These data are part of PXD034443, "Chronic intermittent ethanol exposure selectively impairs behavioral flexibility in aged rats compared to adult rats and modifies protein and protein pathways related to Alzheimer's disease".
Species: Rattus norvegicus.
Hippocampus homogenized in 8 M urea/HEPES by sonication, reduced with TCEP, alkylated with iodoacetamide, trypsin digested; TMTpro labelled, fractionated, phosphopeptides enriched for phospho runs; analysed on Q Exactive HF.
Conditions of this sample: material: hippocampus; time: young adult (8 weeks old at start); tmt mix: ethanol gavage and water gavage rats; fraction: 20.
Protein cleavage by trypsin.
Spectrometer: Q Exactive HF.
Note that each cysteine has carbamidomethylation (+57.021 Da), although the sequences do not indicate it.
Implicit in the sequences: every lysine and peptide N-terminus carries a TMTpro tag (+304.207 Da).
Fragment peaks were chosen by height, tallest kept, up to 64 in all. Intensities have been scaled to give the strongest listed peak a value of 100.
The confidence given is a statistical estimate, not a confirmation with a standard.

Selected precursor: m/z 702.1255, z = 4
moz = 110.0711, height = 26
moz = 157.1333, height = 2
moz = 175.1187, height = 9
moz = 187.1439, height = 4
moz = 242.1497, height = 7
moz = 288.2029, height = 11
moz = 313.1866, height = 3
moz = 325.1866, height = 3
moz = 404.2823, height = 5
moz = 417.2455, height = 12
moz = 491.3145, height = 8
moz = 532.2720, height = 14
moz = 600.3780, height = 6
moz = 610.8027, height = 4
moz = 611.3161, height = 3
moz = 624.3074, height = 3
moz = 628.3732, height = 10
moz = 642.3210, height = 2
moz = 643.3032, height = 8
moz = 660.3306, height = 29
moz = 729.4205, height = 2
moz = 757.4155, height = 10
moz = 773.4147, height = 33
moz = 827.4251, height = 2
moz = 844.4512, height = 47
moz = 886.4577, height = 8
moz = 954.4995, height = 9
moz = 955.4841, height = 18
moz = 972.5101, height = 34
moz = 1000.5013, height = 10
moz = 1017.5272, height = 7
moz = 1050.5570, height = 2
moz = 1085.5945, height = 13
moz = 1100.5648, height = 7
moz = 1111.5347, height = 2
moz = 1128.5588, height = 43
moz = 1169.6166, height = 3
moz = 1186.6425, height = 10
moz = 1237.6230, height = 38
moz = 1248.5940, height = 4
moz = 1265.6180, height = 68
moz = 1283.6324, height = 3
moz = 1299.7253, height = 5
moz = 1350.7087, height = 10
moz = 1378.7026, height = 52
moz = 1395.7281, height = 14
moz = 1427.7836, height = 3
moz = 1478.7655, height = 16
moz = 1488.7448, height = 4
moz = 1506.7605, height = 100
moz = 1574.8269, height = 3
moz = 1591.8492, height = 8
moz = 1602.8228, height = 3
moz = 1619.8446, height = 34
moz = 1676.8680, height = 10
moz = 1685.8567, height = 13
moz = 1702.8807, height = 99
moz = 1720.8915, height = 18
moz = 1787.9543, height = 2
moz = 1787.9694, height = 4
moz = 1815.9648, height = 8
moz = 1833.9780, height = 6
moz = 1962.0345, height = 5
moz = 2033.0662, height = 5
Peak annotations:
110.0711 immonium H
175.1187 y1
242.1497 internal LQ
288.2029 y2
313.1866 internal IQA
404.2823 b1
417.2455 y3
491.3145 b2
532.2720 y4
600.3780 a3
624.3074 b8-H2O++
628.3732 b3
642.3210 y5-H2O
643.3032 y5-NH3
660.3306 y5
729.4205 a4
757.4155 b4
773.4147 y6
827.4251 y7-NH3
844.4512 y7
886.4577 b5
954.4995 y8-H2O
955.4841 y8-NH3
972.5101 y8
1000.5013 b6
1085.5945 y9
1100.5648 a7
1111.5347 b7-NH3
1128.5588 b7
1169.6166 y10-NH3
1186.6425 y10
1237.6230 a8
1248.5940 b8-NH3
1265.6180 b8
1299.7253 y11
1350.7087 a9
1378.7026 b9
1427.7836 y12
1478.7655 a10
1488.7448 b10-H2O
1506.7605 b10
1591.8492 a11
1602.8228 b11-NH3
1619.8446 b11
1702.8807 b12-H2O
1720.8915 b12
1787.9694 y15-H2O
1815.9648 b13-H2O
1833.9780 b13
1962.0345 b14
2033.0662 b15
Top hit: VSHEENQHLQLTIQALQDELR
Assignment confidence: 99%
PTMs: only the fixed ones
Precursor error: -0.5 ppm
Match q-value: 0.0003
Organism: Rattus norvegicus